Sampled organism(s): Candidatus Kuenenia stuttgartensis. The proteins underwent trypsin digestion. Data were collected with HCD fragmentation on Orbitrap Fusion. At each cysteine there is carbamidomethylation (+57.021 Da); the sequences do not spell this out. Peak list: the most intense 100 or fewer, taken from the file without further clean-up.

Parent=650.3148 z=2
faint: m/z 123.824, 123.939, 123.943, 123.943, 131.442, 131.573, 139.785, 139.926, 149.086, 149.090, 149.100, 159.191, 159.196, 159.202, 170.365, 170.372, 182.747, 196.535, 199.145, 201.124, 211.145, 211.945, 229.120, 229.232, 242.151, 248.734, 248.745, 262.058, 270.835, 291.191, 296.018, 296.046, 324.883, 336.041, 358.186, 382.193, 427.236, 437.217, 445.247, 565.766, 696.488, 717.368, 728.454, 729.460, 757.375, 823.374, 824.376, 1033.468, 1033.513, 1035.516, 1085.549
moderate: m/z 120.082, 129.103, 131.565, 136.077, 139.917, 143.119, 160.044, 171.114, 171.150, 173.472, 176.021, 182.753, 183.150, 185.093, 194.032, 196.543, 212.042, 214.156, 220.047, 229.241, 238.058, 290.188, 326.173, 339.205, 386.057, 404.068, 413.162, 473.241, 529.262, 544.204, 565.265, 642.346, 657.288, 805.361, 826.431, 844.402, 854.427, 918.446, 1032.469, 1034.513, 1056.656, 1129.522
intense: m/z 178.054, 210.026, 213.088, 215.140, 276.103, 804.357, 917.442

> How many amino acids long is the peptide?
Its length is 11 residues.

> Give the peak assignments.
276.103 [y2 +PC]; 413.162 [y3 +H]; 544.204 [y4 +M]; 657.288 [y5 +L]; 804.357 [y6 +F]; 917.442 [y7 +L]; 1032.469 [y8 +D]; 1129.522 [y9 +P]; 565.265 [y9 2+]; 171.114 [b2 +VA]; 143.119 [a2]; 326.173 [internal PDL]; 382.193 [internal LMH]; 473.241 [internal PDLF]; 529.262 [internal FLMH]; 717.368 [internal PDLFLM]; 120.082 [immonium F]; 565.766 [y9 2+ isotope]; 805.361 [y6 isotope]; 918.446 [y7 isotope]; 1033.468 [y8 isotope]

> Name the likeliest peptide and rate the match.
VAPDLFLMHPC, very strong

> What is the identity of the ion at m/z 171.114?
m/z 171.114 is b2: the first 2 residues (VA), charge 1+.

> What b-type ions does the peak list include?
b2.